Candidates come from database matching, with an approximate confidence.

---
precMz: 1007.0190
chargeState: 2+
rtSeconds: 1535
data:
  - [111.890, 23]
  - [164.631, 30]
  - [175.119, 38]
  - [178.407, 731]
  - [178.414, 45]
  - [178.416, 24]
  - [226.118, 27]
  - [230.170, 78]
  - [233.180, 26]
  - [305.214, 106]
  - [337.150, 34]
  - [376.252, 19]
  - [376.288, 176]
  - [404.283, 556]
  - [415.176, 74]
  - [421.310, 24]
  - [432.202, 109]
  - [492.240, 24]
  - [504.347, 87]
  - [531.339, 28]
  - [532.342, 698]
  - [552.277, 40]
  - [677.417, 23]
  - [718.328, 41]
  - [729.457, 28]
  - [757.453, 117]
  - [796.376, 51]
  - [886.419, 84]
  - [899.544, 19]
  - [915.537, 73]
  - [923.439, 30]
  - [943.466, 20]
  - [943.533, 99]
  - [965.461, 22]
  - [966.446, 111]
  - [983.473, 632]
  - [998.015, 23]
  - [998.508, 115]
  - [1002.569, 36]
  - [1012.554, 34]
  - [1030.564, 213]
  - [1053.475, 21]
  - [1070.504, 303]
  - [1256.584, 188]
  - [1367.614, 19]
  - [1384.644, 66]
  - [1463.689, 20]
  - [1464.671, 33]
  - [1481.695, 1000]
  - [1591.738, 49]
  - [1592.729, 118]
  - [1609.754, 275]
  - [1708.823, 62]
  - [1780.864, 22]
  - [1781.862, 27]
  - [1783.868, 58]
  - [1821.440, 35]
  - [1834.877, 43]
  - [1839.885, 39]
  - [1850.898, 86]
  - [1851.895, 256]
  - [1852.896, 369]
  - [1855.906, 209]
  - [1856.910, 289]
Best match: (tmtpro)-VQPQWSPPAGTQPC(cam)R
Reliability: confident, 99%
Modifications: a TMTpro tag on the N-terminus and carbamidomethylation on C14
Chemical formula: C82[13C]7H138N24[15N]2O25S
Error: +0.6 ppm
Share of listed intensity explained: 68%
Bond coverage: 10 of 14
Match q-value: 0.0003
Source protein: Cysteine--tRNA ligase, cytoplasmic (CARS1, P49589)
Position in protein: 14-28
Order not fixed by the main ion series: P8-A9, G10-Q12, P13-C14
Peak annotations: y1 at 175.119 | int QP at 226.118 | cleaved tag at 305.214 | a1 at 376.288 | b1 at 404.283 | y3-NH3 at 415.176 | y3 at 432.202 | y9²⁺ at 492.240 | a2 at 504.347 | b2 at 532.342 | int PPAGTQ at 552.277 | y6 at 718.328 | a4 at 729.457 | b4 at 757.453 | y14-H2O²⁺ at 796.376 | y8 at 886.419 | a5 at 915.537 | b5 at 943.533 | y9-H2O at 965.461 | y9-NH3 at 966.446 | y9 at 983.473 | precursor-H2O²⁺ at 998.015 | precursor-NH3²⁺ at 998.508 | a6 at 1002.569 | b6-H2O at 1012.554 | b6 at 1030.564 | y10-NH3 at 1053.475 | y10 at 1070.504 | y11 at 1256.584 | y12-NH3 at 1367.614 | y12 at 1384.644 | y13-H2O at 1463.689 | y13-NH3 at 1464.671 | y13 at 1481.695 | y14-H2O at 1591.738 | y14-NH3 at 1592.729 | y14 at 1609.754

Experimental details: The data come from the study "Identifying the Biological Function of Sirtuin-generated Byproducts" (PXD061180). Sample organism: Homo sapiens. Recorded for this sample: strain: HCT116; material: cell lysate; extract: soluble fraction after 48-58 °C heat gradient; multiplexed treatments: water control, O-acetyl-ADP-ribose, ADP-ribose, nicotinamide, NAD, AMP (1 mM each). Protease for the digest: trypsin. The mass spectrometer used was Orbitrap Fusion Lumos, with HCD as the fragmentation method.